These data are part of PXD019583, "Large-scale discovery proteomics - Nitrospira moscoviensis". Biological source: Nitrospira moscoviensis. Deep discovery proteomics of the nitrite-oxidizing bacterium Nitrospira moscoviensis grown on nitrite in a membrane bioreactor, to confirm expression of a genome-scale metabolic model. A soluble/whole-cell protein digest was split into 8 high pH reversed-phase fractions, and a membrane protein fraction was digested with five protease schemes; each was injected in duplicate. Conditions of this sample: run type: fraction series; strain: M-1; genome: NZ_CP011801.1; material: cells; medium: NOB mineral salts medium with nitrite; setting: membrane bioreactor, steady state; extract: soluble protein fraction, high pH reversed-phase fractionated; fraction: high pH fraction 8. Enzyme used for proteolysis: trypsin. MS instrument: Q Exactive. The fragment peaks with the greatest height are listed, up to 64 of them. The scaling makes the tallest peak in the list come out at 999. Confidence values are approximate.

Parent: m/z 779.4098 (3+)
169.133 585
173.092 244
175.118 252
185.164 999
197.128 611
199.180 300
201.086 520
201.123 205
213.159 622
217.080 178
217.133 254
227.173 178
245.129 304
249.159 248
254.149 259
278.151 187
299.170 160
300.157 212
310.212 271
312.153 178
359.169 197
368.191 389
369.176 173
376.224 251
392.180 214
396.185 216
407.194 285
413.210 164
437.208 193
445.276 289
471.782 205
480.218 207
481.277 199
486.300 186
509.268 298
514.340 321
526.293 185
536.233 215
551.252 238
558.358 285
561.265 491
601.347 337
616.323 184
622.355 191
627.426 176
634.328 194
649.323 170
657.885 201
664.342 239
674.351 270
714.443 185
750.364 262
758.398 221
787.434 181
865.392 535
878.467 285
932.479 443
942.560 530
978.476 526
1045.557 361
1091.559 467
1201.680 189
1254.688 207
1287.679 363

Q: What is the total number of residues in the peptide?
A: The peptide is 21 residues long.

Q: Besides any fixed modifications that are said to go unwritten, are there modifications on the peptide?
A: None.

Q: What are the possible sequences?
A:
1. VIYLDTATATPVILDTLEMEK (confidence 99%)

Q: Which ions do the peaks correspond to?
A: 407.194 (y3), 536.233 (y4), 649.323 (y5), 750.364 (y6), 865.392 (y7), 978.476 (y8), 1091.559 (y9), 1287.679 (y11), 213.159 (b2), 376.224 (b3), 758.398 (b7-H2O), 185.164 (a2), 310.212 (int(PVI)), 392.180 (int(YLD))

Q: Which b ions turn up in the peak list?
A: b2 and b3.